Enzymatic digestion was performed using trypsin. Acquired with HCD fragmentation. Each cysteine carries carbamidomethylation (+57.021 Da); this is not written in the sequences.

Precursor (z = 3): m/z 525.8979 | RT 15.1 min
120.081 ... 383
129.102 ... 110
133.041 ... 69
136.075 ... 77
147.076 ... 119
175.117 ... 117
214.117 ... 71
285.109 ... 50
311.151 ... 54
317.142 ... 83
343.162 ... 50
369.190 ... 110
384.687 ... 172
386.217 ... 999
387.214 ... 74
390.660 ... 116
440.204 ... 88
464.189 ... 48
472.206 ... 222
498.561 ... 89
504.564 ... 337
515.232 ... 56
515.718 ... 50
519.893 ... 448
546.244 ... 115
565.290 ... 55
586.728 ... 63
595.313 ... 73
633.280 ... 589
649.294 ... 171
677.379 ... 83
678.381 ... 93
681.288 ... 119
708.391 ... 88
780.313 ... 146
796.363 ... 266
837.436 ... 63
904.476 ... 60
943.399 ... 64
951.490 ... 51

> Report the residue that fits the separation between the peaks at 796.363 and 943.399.
Measured gap 147.036 versus residue mass 147.035: a match to methionine (M) with oxidation.

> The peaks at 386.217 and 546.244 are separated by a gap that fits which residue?
The residue matching the gap of 160.027 is cysteine (C) with carbamidomethylation, residue mass 160.031.

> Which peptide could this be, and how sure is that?
DVRDYFM[+15.9949]SCPNR
Estimated probability: 99%

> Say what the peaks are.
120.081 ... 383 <imm(F)>
129.102 ... 110 <?>
133.041 ... 69 <imm(C(cam))>
136.075 ... 77 <imm(Y)>
147.076 ... 119 <?>
175.117 ... 117 <y1+>
214.117 ... 71 <?>
285.109 ... 50 <?>
311.151 ... 54 <?>
317.142 ... 83 <y5++>
343.162 ... 50 <?>
369.190 ... 110 <y3-NH3+>
384.687 ... 172 <?>
386.217 ... 999 <y3+>
387.214 ... 74 <?>
390.660 ... 116 <y6++>
440.204 ... 88 <?>
464.189 ... 48 <y7++>
472.206 ... 222 <b7++>
498.561 ... 89 <?>
504.564 ... 337 <p-CH4SO+++>
515.232 ... 56 <?>
515.718 ... 50 <b8++>
519.893 ... 448 <p-H2O+++>
546.244 ... 115 <y4+>
565.290 ... 55 <?>
586.728 ... 63 <b9-H2O++>
595.313 ... 73 <?>
633.280 ... 589 <y5+>
649.294 ... 171 <b5+>
677.379 ... 83 <?>
678.381 ... 93 <?>
681.288 ... 119 <y10++>
708.391 ... 88 <?>
780.313 ... 146 <y6+>
796.363 ... 266 <b6+>
837.436 ... 63 <?>
904.476 ... 60 <?>
943.399 ... 64 <b7+>
951.490 ... 51 <?>

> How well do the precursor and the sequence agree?
The calculated m/z equals 525.8941; accordingly, the error equals +7.1 ppm.

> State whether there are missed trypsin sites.
Missed cleavage count: 1; located after R3.

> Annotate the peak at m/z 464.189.
The ion at m/z 464.189 is y7++, corresponding to the last 7 residues (FMSCPNR), charge 2+.